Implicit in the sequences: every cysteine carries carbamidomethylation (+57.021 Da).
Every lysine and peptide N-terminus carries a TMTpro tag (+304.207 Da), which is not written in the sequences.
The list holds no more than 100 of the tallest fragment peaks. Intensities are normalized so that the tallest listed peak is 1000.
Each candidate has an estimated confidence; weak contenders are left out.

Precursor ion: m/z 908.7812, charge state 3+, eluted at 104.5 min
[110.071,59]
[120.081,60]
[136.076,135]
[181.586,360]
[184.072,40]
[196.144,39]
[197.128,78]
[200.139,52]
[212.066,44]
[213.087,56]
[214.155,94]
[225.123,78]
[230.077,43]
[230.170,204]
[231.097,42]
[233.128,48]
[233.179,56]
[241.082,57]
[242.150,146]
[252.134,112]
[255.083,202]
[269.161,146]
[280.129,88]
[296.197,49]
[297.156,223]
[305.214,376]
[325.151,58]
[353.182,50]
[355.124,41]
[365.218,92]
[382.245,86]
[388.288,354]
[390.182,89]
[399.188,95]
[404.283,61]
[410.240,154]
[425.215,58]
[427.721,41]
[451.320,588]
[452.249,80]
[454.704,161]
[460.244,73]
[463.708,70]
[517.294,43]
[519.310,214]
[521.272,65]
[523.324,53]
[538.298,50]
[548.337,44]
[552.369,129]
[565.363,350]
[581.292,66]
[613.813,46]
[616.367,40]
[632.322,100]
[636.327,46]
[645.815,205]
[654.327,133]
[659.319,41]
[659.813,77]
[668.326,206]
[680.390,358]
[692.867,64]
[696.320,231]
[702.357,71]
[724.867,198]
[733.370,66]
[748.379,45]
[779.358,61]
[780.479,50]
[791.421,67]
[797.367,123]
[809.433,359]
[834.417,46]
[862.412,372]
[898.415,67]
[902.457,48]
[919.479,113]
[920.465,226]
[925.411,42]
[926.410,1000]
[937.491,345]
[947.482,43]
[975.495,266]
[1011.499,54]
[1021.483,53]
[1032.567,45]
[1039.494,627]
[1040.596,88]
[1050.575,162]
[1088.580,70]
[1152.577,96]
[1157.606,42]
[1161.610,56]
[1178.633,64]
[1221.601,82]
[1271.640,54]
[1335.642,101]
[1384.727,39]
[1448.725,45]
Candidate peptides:
1. M[Oxidation]EDTELLS[Phospho]NIQIQEDNK, 0.99
Calculated mass: 2723.3222 Da
Mass error: -0.2 ppm
Bonds covered: 14 of 16
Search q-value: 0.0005
Protein: Coatomer subunit beta' (PF3D7_0905900, Q8I390)
Residues: 976-992
Protein's organism: Plasmodium falciparum
Observed mass: 2723.322 Da
Residues whose order the peaks leave open: S8-I10
Labelled peaks: y1 (451.32) | y2 (565.36) | y3 (680.39) | y4 (809.43) | y5 (937.49) | y6 (1050.58) | y7 (1178.63) | b1 (452.25) | b2 (581.29) | b3 (696.32) | b4 (797.37) | b5 (926.41) | b6 (1039.49) | b7 (1152.58) | y2-NH3 (548.34) | y4-H2O (791.42) | y5-H2O (919.48) | y5-NH3 (920.47) | y5-H2O^2+ (460.24) | y6-H2O (1032.57) | y7-NH3 (1161.61) | y11-H2O^2+ (834.42) | b2-CH4SO (517.29) | b3-CH4SO (632.32) | b4-CH4SO (733.37) | b4-H2O (779.36) | b5-CH4SO (862.41) | b6-CH4SO (975.50) | b6-H2O (1021.48) | b7-CH4SO (1088.58) | b8-H3PO4 (1221.60) | b9-H3PO4 (1335.64) | b10-H3PO4 (1448.73) | a3 (668.33) | a5 (898.42) | a6 (1011.50) | internal-TE-H2O (213.09) | internal-IQ-CO (214.16) | internal-DN (230.08) | internal-TE (231.10) | internal-IQ (242.15) | whole tag (305.21)

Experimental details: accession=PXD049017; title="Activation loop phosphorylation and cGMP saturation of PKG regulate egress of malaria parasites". The sample material stems from Plasmodium falciparum 3D7. The sample: strain: 3D7; material: schizonts; treatment: compound 2 for 2 h then washout for 15 min; extract: phosphopeptides (SMOAC TiO2 and Fe-NTA), high pH reversed-phase fraction; tmt mix: PKG-GFP control, pkg T695A and pkg T695E lines (rapamycin treated), 3 biological x 2 technical replicates; fraction: 4. Protein cleavage by trypsin. Mass spectrometer Orbitrap Eclipse, fragmentation HCD.